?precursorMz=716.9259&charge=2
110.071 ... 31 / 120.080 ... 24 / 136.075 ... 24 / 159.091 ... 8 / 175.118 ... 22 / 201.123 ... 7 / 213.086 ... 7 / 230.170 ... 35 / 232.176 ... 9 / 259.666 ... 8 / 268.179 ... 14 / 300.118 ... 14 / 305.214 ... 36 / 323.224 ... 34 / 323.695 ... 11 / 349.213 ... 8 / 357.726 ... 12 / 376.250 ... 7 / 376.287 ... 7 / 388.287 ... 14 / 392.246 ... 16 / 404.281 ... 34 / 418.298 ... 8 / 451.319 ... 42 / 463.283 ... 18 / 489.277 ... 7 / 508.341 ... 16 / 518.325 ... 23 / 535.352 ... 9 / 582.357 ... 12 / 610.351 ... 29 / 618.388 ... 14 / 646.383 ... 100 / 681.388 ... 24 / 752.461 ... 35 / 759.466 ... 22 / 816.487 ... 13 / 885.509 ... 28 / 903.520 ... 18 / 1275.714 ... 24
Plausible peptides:
- [TMTpro]-SAFAPFGK[TMTpro]: 0.99
Chemical formula: C56[13C]14H107N11[15N]4O16 | Monoisotopic mass: 1431.8371 Da | Precursor mass error: +0.1 ppm | Matched intensity: 31% | Bond coverage: 6 of 7 | From protein: Nucleolysin TIAR (Tial1, P70318) | Protein positions: 132-139 | Protein's organism: Mus musculus | Neutral mass: 1431.837 Da | Order taken from the database: P5-F6
Interpreted peaks: 451.319 (y1+), 508.341 (y2+), 752.461 (y4+), 392.246 (b1+), 463.283 (b2+), 610.351 (b3+), 681.388 (b4+), 582.357 (a3+), 120.080 (immonium F), 305.214 (intact tag)

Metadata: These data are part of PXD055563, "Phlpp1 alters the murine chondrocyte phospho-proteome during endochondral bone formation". organism=Mus musculus. Sample details: material: chondrocytes; extract: total protein (unenriched); fraction: 09. Enzyme: trypsin. Acquisition was done on Orbitrap Fusion Lumos.